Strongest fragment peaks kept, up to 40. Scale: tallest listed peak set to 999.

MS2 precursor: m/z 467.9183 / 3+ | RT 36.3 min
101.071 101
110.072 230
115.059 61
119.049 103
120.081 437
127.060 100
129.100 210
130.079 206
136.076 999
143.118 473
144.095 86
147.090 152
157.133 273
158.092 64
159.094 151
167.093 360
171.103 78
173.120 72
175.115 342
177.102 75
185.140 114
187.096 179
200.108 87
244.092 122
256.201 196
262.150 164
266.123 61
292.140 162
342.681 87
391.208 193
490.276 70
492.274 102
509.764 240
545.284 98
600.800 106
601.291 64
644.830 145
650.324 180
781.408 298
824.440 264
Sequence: LAQAH(cam)GFQGFLR 40%
Neutral mass: 1400.733 Da
Ions assigned:
y7+: 824.440
y8++: 509.764
y9++: 545.284
y11++: 644.830
y1-NH3+: 158.092
y10-NH3++: 600.800
a2+: 157.133
imm. Q: 101.071
imm. H: 110.072
imm. F: 120.081

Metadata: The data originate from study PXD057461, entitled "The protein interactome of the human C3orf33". The sample was prepared from Homo sapiens. Experimental condition: strain: U2OS; material: cells; genotype: stable expression of 3xFlag-tagged C3orf33; treatment: anti-Flag affinity purification; medium: DMEM high glucose with 10% FBS; extract: anti-Flag bead eluate (3xFlag peptide competition). Enzyme used for proteolysis: trypsin. MS instrument: Q Exactive.